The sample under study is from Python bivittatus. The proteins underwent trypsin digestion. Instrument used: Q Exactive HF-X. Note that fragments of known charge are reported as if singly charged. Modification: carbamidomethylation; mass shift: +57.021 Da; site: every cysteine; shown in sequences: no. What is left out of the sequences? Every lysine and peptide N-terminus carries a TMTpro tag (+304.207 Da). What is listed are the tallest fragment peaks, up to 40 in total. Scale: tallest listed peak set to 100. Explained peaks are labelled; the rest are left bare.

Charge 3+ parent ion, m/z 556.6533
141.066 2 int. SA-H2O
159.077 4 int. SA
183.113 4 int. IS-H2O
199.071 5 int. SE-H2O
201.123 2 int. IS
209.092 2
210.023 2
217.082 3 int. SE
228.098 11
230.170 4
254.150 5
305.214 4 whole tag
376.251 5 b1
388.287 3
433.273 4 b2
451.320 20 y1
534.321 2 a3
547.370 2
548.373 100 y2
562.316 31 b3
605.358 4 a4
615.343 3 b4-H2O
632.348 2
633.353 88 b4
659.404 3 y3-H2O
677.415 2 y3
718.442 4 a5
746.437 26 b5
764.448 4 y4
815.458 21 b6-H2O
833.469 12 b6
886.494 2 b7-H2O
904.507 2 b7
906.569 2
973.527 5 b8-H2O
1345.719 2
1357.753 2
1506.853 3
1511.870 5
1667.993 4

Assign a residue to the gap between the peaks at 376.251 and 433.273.
Here the gap is 57.022, a match for glycine (G) with its residue mass of 57.021.

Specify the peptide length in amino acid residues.
Peptide length = 11 residues.

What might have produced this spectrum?
AGEAISASEPK
Assignment confidence: firm, 99%
Other possibilities: -

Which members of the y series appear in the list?
y1, y2, y3 and y4.

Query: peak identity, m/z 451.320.
Ion: y1. m/z: 451.320. Corresponds to the last residue (K), charge 1+.

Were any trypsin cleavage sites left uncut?
Missed sites: 0.